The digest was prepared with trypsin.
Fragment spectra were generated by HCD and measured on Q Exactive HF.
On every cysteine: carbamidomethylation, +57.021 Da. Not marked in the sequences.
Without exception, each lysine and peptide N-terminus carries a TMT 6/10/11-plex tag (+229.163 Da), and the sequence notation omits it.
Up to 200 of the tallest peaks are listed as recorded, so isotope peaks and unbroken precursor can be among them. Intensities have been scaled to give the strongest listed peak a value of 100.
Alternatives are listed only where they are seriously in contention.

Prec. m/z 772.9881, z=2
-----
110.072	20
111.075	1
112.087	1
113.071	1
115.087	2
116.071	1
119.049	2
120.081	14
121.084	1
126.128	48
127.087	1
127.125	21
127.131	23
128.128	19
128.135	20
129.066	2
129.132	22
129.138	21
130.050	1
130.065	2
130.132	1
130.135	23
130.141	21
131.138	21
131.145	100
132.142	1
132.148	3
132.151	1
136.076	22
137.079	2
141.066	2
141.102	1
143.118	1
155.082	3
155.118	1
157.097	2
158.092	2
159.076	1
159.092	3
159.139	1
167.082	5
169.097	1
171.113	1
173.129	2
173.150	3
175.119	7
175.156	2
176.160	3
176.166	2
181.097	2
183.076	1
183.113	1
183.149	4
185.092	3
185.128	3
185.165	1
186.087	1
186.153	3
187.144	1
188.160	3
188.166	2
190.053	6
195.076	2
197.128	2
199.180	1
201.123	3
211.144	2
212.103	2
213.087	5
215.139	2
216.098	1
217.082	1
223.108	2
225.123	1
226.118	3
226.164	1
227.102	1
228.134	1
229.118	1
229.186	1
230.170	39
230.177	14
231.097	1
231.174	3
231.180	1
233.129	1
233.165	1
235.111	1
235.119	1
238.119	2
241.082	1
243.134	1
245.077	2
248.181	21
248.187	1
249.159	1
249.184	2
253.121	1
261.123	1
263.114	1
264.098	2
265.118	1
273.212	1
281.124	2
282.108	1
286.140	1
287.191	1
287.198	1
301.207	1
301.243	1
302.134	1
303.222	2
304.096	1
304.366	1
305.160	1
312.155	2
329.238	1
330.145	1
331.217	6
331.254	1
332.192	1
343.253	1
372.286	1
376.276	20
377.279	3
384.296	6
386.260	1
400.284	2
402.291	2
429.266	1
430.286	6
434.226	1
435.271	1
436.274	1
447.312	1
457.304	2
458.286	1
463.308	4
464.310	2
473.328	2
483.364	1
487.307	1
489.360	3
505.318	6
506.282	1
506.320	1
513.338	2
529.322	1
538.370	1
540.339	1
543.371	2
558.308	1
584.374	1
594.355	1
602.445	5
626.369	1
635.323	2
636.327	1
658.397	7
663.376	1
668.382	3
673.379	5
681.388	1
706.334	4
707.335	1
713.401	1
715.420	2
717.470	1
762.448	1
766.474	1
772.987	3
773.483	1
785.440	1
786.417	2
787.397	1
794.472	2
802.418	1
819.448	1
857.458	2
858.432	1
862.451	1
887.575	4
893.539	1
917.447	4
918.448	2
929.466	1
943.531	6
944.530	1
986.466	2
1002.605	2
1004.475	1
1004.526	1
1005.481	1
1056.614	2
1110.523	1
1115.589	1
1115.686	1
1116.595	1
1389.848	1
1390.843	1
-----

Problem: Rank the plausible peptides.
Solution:
1. TVIDGLDLLK - 0.99

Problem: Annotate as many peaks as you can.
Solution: reporter ion = 126.128 | reporter ion = 127.125 | reporter ion = 127.131 | reporter ion = 128.128 | reporter ion = 128.135 | reporter ion = 129.132 | reporter ion = 129.138 | reporter ion = 130.132 | reporter ion = 130.135 | reporter ion = 130.141 | reporter ion = 131.138 | reporter ion = 131.145 | reporter ion iso1 = 132.142 | reporter ion iso1 = 132.148 | intact tag = 230.170 | intact tag iso1 = 231.174 | a1 = 303.222 | b1 = 331.217 | y1 = 376.276 | y1 iso1 = 377.279 | a2 = 402.291 | b2 = 430.286 | y2 = 489.360 | b3 = 543.371 | y3 = 602.445 | b4 = 658.397 | b5 = 715.420 | y4 = 717.470 | precursor++ = 772.987 | precursor++ iso1 = 773.483 | y6 = 887.575 | b7 = 943.531 | b7 iso1 = 944.530 | y7 = 1002.605 | b8 = 1056.614 | y8 = 1115.686

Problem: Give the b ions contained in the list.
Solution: b1, b2, b3, b4, b5, b7 and b8.

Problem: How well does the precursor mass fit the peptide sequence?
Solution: Theoretical m/z = 772.9868, thus error = +1.7 ppm.

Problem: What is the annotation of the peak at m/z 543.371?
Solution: m/z 543.371, ion b3, the first 3 residues (TVI), charge 1+.